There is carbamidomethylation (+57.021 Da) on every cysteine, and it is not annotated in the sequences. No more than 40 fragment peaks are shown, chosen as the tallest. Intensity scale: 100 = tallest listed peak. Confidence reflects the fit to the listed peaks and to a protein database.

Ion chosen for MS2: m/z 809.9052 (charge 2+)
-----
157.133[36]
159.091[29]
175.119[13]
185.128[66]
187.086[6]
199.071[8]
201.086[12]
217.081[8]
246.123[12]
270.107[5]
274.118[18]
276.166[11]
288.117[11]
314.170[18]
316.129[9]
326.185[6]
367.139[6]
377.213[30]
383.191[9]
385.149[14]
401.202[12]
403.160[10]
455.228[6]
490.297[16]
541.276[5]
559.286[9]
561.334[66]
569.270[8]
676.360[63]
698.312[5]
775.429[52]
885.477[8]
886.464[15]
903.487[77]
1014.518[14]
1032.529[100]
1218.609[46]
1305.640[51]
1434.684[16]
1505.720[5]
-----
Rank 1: LAESWEQVDALTTR (0.99)
Modifications: none
Chemical formula: C70H111N19O25
Monoisotopic mass: 1617.7999 Da
Mass error: -2.5 ppm
Share of listed intensity explained: 96%
Cleavages seen: 13 of 13
From protein: Oligopeptide/dipeptide ABC transporter, periplasmic substrate-binding protein (SPO3774, Q5LLZ1)
Residues: 73-86
Stretches of unproven order: none
Identified fragments:
- a2, 157.133
- immonium W, 159.091
- y1, 175.119
- b2, 185.128
- int ES-H2O, 199.071
- int AE, 201.086
- int ES, 217.081
- int SW-CO, 246.123
- int AES-H2O, 270.107
- int SW, 274.118
- y2, 276.166
- int AES, 288.117
- b3, 314.170
- int WE, 316.129
- y3, 377.213
- b4-H2O, 383.191
- int ESW-H2O, 385.149
- b4, 401.202
- int ESW, 403.160
- y4, 490.297
- y5, 561.334
- b5-H2O, 569.270
- y6, 676.360
- b6-H2O, 698.312
- y7, 775.429
- y8-H2O, 885.477
- y8-NH3, 886.464
- y8, 903.487
- y9-H2O, 1014.518
- y9, 1032.529
- y10, 1218.609
- y11, 1305.640
- y12, 1434.684
- y13, 1505.720

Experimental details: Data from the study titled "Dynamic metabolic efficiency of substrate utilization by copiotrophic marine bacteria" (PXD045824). Species listed for the study: Alteromonas macleodii and Ruegeria pomeroyi DSS-3. The sample: strain: DSS-3; material: cells; medium: acetate. Digest: trypsin. Source instrument: Orbitrap Fusion.